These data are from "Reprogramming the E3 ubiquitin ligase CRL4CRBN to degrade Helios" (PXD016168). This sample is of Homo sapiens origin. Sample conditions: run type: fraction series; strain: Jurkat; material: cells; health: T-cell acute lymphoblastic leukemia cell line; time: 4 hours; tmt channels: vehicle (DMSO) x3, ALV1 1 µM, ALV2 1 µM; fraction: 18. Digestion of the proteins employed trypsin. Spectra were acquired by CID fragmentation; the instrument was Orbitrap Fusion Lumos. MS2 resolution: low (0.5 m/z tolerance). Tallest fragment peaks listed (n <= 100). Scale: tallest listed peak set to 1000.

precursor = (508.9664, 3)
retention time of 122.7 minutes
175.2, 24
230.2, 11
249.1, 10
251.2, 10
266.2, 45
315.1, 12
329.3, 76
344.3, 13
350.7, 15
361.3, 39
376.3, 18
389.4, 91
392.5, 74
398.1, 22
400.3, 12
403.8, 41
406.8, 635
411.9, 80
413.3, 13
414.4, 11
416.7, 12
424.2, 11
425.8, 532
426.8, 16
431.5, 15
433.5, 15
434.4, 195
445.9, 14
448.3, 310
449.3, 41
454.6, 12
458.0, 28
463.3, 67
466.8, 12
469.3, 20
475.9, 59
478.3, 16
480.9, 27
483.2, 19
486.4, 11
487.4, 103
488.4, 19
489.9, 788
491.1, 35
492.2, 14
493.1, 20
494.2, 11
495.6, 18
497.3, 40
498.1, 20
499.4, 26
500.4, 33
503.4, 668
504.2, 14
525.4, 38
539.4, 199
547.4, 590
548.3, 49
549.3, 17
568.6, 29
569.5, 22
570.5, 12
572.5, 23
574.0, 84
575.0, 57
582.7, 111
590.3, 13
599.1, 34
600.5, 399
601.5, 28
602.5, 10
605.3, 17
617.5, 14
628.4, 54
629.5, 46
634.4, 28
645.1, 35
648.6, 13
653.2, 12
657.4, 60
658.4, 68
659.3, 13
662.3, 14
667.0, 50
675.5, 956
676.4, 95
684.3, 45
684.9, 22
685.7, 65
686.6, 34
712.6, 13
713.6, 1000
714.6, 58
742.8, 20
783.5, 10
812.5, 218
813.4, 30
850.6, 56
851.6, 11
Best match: (tmt)-VASLLHQVSWR (near certain)
Modified residues: a TMT 6/10/11-plex tag on the N-terminus; Monoisotopic mass: 1523.8775 Da; Error: -0.1 ppm; Intensity explained: 77%; Protein match: TNFAIP3-interacting protein 2 (TNIP2, Q8NFZ5); Taxon: Homo sapiens; Residues whose order the peaks leave open: A2-S3
Peak identities: 175.2 y1; 361.3 y2; 406.8 y6 2+; 425.8 b6 2+; 448.3 y3; 449.3 y3 M+1; 463.3 y7 2+; 487.4 b3; 488.4 b3 M+1; 489.9 b7 2+; 503.4 precursor-H2O 3+; 539.4 b8 2+; 547.4 y4; 548.3 y4 M+1; 574.0 b9-H2O 2+; 582.7 b9 2+; 599.1 y10 2+; 600.5 b4; 601.5 b4 M+1; 675.5 y5; 676.4 y5 M+1; 713.6 b5; 714.6 b5 M+1; 812.5 y6; 813.4 y6 M+1; 850.6 b6; 851.6 b6 M+1